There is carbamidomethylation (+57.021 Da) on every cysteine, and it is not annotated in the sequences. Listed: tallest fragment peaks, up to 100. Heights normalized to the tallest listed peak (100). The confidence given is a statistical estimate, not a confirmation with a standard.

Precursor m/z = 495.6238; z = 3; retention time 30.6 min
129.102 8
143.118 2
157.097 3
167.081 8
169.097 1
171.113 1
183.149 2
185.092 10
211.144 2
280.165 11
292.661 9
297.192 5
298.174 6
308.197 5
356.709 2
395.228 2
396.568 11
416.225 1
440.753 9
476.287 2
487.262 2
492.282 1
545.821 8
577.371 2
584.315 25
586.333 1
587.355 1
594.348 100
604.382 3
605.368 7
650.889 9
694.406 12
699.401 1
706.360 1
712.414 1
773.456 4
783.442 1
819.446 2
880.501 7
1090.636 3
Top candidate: PSLPPLPAKPAGSPR [0.99]
Precursor neutral mass: 1483.850 Da
Marked peaks:
157.10 → a2
167.08 → b2-H2O
169.10 → int. PA
183.15 → int. LP-CO
185.09 → b2
211.14 → int. LP
280.17 → b3-H2O
292.66 → y6^2
297.19 → int. PAK
298.17 → b3
308.20 → int. LPP
356.71 → y7^2
395.23 → b4
396.57 → y12^3
416.23 → y4
440.75 → y9^2
476.29 → int. PPLPA
487.26 → y5
492.28 → b5
545.82 → y11^2
577.37 → a6
584.32 → y6
587.36 → b6-H2O
594.35 → y12^2
604.38 → int. PPLPAK
605.37 → b6
650.89 → y13^2
694.41 → y14^2
712.41 → y7
773.46 → b8
783.44 → y8
880.50 → y9
1090.64 → y11

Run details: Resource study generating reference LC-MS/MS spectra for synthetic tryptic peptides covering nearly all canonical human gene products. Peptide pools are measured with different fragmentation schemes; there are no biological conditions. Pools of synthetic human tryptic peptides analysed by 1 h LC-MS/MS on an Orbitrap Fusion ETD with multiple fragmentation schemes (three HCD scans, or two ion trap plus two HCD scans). Experimental condition: run type: standard. MS2 fragmentation method: HCD. These are synthetic peptides, not a digest.